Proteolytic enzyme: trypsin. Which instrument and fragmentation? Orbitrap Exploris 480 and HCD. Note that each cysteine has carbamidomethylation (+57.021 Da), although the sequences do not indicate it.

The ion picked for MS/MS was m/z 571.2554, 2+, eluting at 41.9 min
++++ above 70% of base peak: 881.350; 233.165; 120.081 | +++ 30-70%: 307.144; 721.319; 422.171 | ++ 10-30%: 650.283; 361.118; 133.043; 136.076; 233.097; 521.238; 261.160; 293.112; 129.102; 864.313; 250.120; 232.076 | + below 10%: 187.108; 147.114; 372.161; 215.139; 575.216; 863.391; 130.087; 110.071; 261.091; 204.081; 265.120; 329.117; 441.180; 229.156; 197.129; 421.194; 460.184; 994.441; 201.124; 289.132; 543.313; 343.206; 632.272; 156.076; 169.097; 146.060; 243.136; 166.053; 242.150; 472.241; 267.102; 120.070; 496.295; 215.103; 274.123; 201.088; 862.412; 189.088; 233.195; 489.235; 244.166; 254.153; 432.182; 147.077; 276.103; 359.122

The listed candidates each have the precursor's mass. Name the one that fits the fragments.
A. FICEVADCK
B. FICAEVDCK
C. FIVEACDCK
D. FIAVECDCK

FICAEVDCK, labeled B. Matched b and y ions: 9 for A, 11 for B, 7 for C and 7 for D.

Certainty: 0.99
Peaks accounted for: 120.081 = immonium F, 129.102 = y1-18, 130.087 = y1-17, 133.043 = immonium C(cam), 147.114 = y1, 187.108 = int(VD-28), 201.088 = int(AE), 204.081 = int(CA-28), 215.103 = int(VD), 232.076 = int(CA), 233.165 = a2, 261.160 = b2, 274.123 = int(IC), 289.132 = y2-18, 307.144 = y2, 361.118 = int(CAE), 421.194 = b3, 422.171 = y3, 441.180 = y7^2+, 460.184 = int(CAEV), 521.238 = y4, 632.272 = y5-18, 650.283 = y5, 721.319 = y6, 881.350 = y7, 994.441 = y8